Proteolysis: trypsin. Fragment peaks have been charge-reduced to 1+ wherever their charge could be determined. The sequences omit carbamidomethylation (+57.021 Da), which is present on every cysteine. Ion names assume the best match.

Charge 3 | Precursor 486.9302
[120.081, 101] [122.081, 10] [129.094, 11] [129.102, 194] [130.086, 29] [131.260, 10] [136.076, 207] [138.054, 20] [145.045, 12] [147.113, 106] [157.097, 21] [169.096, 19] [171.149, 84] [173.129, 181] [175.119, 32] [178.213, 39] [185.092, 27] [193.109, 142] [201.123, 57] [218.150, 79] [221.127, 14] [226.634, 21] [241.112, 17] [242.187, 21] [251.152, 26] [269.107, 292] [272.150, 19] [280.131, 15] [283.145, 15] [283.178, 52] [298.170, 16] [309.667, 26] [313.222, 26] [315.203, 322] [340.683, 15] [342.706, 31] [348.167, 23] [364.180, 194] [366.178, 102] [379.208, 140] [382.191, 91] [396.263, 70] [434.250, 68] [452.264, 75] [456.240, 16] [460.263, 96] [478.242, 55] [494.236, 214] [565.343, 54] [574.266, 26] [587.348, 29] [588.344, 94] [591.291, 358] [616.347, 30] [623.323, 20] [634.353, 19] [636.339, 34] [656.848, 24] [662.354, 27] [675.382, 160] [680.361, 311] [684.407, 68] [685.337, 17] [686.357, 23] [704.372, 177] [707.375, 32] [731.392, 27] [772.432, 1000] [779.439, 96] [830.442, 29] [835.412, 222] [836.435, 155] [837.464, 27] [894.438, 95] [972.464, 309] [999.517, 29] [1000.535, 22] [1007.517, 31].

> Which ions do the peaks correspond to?
* 315.20 = y3
* 680.36 = y6
* 136.08 = imm Y
* 129.10 = y1-H2O
* 147.11 = y1
* 366.18 = internal DLH
* 460.26 = b4
* 779.44 = y7
* 894.44 = b8
* 218.15 = y2
* 452.26 = y4
* 396.26 = b4-CH4SO
* 434.25 = y4-H2O
* 201.12 = y2-NH3
* 565.34 = y5
* 283.18 = y5(2+)
* 1007.52 = b9
* 616.35 = b6-CH4SO
* 999.52 = y9
* 130.09 = y1-NH3
* 830.44 = b8-CH4SO
* 662.35 = y6-H2O
* 313.22 = b3
* 656.85 = b12(2+)
* 226.63 = y4(2+)
* 242.19 = b2
* 623.32 = b5
* 298.17 = y3-NH3
* 340.68 = y6(2+)

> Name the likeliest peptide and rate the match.
1. KLAM(ox)YGVDLHPAK 99%

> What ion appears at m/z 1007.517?
At m/z 1007.517: b9, corresponding to the first 9 residues (KLAMYGVDL), charge 1+.

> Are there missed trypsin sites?
1, namely after K1.